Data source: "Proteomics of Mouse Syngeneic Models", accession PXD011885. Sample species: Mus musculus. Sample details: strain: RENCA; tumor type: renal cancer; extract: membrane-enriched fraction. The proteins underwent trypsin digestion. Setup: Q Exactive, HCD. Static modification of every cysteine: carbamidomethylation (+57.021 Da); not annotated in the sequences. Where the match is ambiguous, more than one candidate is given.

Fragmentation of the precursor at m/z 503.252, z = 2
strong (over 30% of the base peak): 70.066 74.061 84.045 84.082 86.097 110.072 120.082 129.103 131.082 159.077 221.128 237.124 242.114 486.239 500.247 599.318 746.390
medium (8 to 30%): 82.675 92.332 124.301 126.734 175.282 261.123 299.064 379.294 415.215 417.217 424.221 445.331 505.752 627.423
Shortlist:
1. ASTFVSHEK	high
Mods: none
Chemical formula: C44H68N12O15
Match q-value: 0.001
Protein: LETM1 domain-containing protein 1 (Letmd1, Q924L1)
Residues: 201-209
Protein's organism: Mus musculus
Observed mass: 1004.489 Da
Residues the ladder does not order: A1-S2, S6-K9
Peaks accounted for: immonium H at 110.072 | immonium K-NH3 at 84.082 | y5 at 599.318 | y4 at 500.247 | immonium T at 74.061 | immonium F at 120.082 | y1-H2O at 129.103 | b3-H2O at 242.114 | y6 at 746.390 | b2 at 159.077 | immonium E-H2O at 84.045 | a2 at 131.082 | y7-H2O²⁺ at 415.215 | y7²⁺ at 424.221